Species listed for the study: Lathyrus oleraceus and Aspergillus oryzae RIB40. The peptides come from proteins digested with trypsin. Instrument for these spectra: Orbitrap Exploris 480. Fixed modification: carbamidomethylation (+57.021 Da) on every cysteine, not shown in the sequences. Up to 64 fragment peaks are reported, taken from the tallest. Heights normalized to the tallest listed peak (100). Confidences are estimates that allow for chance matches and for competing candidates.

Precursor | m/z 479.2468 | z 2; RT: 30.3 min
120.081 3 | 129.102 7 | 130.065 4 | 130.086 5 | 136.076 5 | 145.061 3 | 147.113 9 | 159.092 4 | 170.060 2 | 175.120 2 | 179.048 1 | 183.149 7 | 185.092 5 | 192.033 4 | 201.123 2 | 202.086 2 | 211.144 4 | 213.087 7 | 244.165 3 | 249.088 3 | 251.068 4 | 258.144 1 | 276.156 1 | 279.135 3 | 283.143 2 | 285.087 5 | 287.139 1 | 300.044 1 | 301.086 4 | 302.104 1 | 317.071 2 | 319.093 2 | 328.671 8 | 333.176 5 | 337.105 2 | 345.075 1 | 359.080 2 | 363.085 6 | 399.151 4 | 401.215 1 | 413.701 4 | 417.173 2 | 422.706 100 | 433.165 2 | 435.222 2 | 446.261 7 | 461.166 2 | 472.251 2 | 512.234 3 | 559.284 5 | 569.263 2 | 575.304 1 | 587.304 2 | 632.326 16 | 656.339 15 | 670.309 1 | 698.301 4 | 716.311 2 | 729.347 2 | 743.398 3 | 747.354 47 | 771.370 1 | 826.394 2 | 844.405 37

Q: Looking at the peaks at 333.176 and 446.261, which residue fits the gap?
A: The peaks are 113.085 apart, matching leucine or isoleucine (L/I) with residue mass 113.084.

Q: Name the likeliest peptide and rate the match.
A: LPDGELGEK, 99%

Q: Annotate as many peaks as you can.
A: 129.102 y1-H2O | 130.086 y1-NH3 | 147.113 y1 | 183.149 a2 | 185.092 internal PD-CO | 211.144 b2 | 213.087 internal PD | 258.144 y2-H2O | 276.156 y2 | 333.176 y3 | 399.151 internal PDGE | 413.701 y8-H2O²⁺ | 422.706 y8²⁺ | 446.261 y4 | 512.234 b5 | 575.304 y5 | 632.326 y6 | 729.347 y7-H2O | 747.354 y7 | 826.394 y8-H2O | 844.405 y8
Likely also present: WDPSAPER (2+), giving 175.120 y1 | 401.215 y3 | 472.251 y4 | 559.284 y5 | 656.339 y6